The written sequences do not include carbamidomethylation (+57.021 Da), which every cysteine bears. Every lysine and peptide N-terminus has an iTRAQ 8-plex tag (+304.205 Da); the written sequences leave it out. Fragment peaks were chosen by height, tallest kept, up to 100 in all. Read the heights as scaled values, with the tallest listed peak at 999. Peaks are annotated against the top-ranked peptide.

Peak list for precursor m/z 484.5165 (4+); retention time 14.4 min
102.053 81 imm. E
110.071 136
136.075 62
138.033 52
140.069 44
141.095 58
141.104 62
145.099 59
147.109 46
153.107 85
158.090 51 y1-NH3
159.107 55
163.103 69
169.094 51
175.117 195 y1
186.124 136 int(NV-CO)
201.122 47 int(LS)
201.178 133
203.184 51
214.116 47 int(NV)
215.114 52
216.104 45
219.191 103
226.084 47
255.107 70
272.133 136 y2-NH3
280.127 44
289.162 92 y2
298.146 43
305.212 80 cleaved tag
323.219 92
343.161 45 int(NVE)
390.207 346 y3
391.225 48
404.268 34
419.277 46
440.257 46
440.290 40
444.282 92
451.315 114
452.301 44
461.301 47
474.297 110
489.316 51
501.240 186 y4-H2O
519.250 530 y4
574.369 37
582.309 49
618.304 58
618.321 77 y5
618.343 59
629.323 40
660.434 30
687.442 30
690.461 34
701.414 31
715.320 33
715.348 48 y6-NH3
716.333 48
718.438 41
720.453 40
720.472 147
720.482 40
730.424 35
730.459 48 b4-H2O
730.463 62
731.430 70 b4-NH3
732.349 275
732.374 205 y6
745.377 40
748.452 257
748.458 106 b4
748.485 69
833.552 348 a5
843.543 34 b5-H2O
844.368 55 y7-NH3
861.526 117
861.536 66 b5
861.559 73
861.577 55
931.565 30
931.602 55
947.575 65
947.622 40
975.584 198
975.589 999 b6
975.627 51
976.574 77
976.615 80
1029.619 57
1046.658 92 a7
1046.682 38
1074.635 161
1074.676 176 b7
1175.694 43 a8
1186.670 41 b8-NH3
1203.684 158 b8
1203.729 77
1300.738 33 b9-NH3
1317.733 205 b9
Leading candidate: RLSSINVENVETNR 99%
Modifications: only the fixed ones | Elemental formula: C73[13C]7H139N26[15N]O28 | Calculated monoisotopic mass: 1934.0488 Da | Precursor mass error: -6.1 ppm | Explained intensity: 50% | Bonds covered: 10 of 13 | Source protein: Fructose-bisphosphate aldolase (Ahy_A07g032979, T2B9M0) | Taxon: Arachis hypogaea | Order taken from the database: R1-S4

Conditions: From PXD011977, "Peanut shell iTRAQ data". Organism(s): Arachis hypogaea. Sample conditions: run type: fraction series; material: shell; extract: high-pH reversed-phase peptide fraction; itraq channels: mixed treatment conditions. Enzyme: trypsin. Instrument | TripleTOF 5600.